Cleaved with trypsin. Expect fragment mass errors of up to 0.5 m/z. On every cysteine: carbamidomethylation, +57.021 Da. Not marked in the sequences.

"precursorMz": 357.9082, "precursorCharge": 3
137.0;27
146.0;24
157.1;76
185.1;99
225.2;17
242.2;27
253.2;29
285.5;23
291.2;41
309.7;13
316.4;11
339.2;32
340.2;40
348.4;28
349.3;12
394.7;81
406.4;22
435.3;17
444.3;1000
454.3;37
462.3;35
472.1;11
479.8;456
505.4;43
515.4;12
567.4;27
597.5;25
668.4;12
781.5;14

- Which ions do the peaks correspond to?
  157.1 (a2); 185.1 (b2); 253.2 (y4 2+); 291.2 (y2); 394.7 (y7 2+); 406.4 (y3); 444.3 (y8 2+); 454.3 (b5); 479.8 (y9 2+); 505.4 (y4); 567.4 (b6); 781.5 (b8)

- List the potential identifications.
  LAVGLLVDK[+8.0142]K[+8.0142] [secure]

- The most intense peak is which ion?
  m/z 444.3, ion y8 2+, the last 8 residues (VGLLVDKK), charge 2+.

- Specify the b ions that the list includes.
  b2, b5, b6 and b8.

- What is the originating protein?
  Uncharacterized protein (NWMN_0632, A0A0H3K7D8), residues 125 to 134.

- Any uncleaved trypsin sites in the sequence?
  Missed cleavages: none.